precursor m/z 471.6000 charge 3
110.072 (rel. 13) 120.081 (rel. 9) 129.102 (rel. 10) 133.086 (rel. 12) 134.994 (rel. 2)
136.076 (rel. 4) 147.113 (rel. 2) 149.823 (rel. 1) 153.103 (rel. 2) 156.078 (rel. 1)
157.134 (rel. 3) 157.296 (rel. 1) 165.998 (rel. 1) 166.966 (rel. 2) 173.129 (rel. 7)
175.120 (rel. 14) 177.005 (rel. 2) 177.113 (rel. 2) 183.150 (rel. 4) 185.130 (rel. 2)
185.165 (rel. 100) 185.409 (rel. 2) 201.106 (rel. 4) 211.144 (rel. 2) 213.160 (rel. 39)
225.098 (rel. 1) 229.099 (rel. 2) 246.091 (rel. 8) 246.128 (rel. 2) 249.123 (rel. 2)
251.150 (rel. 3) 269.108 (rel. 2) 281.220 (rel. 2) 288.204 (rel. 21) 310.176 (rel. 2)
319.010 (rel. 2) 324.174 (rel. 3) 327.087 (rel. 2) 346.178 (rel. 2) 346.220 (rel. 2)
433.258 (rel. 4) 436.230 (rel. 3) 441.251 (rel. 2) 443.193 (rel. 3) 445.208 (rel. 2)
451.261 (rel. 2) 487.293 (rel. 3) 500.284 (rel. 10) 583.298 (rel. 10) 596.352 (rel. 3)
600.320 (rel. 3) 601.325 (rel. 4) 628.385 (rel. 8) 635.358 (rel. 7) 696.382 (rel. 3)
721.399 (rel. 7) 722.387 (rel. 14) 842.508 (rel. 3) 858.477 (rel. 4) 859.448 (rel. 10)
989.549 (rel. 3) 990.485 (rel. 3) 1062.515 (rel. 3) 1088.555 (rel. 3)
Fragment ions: 110.07 (immonium H), 120.08 (immonium F), 175.12 (y(1)), 183.15 (int LP-CO), 185.17 (a(2)), 211.14 (int LP), 213.16 (b(2)), 225.10 (int HS), 269.11 (int MH), 288.20 (y(2)), 441.25 (int VLPM), 635.36 (y(5)), 722.39 (y(6)), 859.45 (y(7)), 990.49 (y(8))
Putative IDs:
  IVLPMHSFAQ[+0.9840]LR | 0.90
PTMs: deamidation on Q10
Chemical formula: C65H105N17O16S
Monoisotopic mass: 1411.7646 Da
Intensity explained: 58%
Bonds covered: 7 of 11
Protein match: Trafficking protein particle complex subunit 10 (TRAPPC10, P48553)
Protein positions: 578-589
Protein's organism: Homo sapiens
Precursor neutral mass: 1411.778 Da
Residues whose order the peaks leave open: I1-V2, L3-P4, F8-Q10

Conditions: Taxon: Homo sapiens. Protease for the digest: trypsin. MS/MS fragmentation: HCD.